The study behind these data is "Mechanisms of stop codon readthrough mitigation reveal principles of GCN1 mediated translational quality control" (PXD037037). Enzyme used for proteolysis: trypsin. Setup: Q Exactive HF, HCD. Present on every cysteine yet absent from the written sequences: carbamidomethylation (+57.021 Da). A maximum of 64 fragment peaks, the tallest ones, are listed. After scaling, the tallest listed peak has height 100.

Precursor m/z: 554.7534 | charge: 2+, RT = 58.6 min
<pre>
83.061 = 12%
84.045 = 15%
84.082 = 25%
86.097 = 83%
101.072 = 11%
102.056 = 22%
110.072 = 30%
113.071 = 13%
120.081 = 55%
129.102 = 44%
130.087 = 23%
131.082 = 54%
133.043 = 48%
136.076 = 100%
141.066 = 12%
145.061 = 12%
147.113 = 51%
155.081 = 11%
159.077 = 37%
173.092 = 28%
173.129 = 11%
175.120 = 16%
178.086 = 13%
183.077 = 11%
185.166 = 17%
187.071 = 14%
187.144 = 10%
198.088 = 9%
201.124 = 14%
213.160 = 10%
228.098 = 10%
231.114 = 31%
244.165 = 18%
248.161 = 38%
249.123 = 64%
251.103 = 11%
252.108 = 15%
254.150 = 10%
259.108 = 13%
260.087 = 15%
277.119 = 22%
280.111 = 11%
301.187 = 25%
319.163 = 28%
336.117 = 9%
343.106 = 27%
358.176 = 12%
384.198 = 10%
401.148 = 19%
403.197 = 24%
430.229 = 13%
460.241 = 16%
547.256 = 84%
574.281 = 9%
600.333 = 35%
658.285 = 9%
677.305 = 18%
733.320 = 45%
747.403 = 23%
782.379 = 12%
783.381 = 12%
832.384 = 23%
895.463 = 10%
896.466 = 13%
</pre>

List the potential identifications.
EFVGEPMGDK [very high, 99%]

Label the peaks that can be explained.
y5 547.256, a2 249.123, immonium F 120.081, y1 147.113, y7 733.320, y1-H2O 129.102, y3 319.163, immonium K-NH3 84.082, y8 832.384, y1-NH3 130.087, b2 277.119, a1 102.056, int PMGD 401.148, immonium E-H2O 84.045, b2-H2O 259.108, b3-H2O 358.176, y6-H2O 658.285